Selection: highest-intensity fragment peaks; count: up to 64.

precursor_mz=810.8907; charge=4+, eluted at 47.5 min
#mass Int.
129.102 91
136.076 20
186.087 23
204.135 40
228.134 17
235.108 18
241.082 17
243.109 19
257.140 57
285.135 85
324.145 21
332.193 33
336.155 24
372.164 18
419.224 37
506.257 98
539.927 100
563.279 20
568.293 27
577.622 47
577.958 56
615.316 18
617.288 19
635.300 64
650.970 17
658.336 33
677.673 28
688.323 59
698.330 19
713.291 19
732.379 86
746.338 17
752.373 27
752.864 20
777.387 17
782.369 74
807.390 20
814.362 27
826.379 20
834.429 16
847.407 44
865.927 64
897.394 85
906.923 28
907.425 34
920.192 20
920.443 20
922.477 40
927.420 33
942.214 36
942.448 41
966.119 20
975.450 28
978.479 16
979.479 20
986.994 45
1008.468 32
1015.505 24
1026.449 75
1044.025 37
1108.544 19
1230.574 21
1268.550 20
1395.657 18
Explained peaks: 204.14 y(2) +GK; 332.19 y(4) +GA; 419.22 y(5) +S; 506.26 y(6) +S; 635.30 y(7) +E; 782.37 y(8) +F; 897.39 y(9) +D; 1026.45 y(10) +E; 1268.55 y(13) +GGQ; 752.37 b(11)++; 539.93 b(12)+++ +N; 865.93 b(13)++ +L; 577.62 b(13)+++; 922.48 b(14)++ +L; 615.32 b(14)+++; 986.99 b(15)++ +E; 658.34 b(15)+++; 1015.51 b(16)++ +G; 1044.03 b(17)++ +G; 129.10 y(1)-H2O; 617.29 y(7)-H2O; 978.48 b(15)-NH3++; 186.09 int(GQ); 228.13 int(NL); 243.11 int(GGQ); 136.08 imm(Y); 577.96 b(13)+++ 13C
Putative peptide: M[+15.9949]RLEKEIETYH[+57.0215]NLLEGGQEDFESSGAGK (prob. 0.25) / M[+15.9949]RLEK[+57.0215]EIETYHNLLEGGQEDFESSGAGK (prob. 0.20) / M[+15.9949]RLEKE[+57.0215]IETYHNLLEGGQEDFESSGAGK (prob. 0.05) / M[+15.9949]RLEKEIE[+57.0215]TYHNLLEGGQEDFESSGAGK (prob. 0.05)
The fragments leave the site open.
Measured neutral mass: 3239.534 Da

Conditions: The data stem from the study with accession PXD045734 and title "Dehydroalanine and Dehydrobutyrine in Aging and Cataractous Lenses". Derived from Homo sapiens. Sample details: material: lens fiber cells; extract: urea-insoluble fraction; lens region: cortex. The peptides result from digestion with trypsin. MS2 spectra: HCD, acquired on Q Exactive.